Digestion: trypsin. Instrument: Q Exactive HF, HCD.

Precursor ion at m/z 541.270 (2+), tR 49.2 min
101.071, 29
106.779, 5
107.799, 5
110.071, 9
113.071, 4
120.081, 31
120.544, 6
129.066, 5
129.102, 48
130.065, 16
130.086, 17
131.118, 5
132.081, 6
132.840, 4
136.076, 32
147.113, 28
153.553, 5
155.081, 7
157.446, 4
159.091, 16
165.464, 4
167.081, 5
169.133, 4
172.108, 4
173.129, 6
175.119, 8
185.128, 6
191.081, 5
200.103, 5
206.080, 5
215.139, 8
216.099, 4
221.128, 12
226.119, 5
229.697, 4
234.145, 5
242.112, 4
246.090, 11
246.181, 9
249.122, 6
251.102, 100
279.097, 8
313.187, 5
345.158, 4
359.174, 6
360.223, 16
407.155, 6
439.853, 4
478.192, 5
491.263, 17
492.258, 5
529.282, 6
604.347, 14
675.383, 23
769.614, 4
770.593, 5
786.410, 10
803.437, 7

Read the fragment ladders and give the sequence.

Precursor: m/z 541.270; charge: 2+; neutral mass: 1080.525 Da.

The y series is read from the C-terminus and starts from water plus a proton (19.018):
y1 147.113: +128.095 = K
y2 246.181: +99.068 = V
y3 360.223: +114.042 = N
y4 491.263: +131.040 = M
y5 604.347: +113.084 = L/I
y6 675.383: +71.036 = A
y7 803.437: +128.054 = Q
Whole peptide (MH+) minus the last y ion: 278.10 = a gap (could be D + Y, or F + M, or M + M(+15.99), in either order)

b ladder from the N-terminus, baseline proton = 1.007:
b2 279.097: +278.090 = a gap (could be D + Y, or F + M, or M + M(+15.99), in either order)
b3 407.155: +128.058 = Q
b4 478.192: +71.037 = A

What the steps support is (278.090 Da)QALMNVK; they leave the rest open. L is written for L/I.

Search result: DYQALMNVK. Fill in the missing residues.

278.090 Da is DY, whose residues add up to 278.090.
The whole peptide comes to 1080.527 Da, against 1080.525 measured.

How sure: firm
Marked peaks:
a2: 251.102
y1-H2O: 129.102
immonium Y: 136.076
immonium Q: 101.071
y1: 147.113
y6: 675.383
y1-NH3: 130.086
y4: 491.263
y3: 360.223
y5: 604.347
internal MN: 246.090
y7-NH3: 786.410
y2: 246.181
b2: 279.097
y7: 803.437
internal LMN: 359.174
internal AL: 185.128
b3: 407.155
internal QAL: 313.187
b4: 478.192
internal QA: 200.103
internal QA-CO: 172.108
internal MNV: 345.158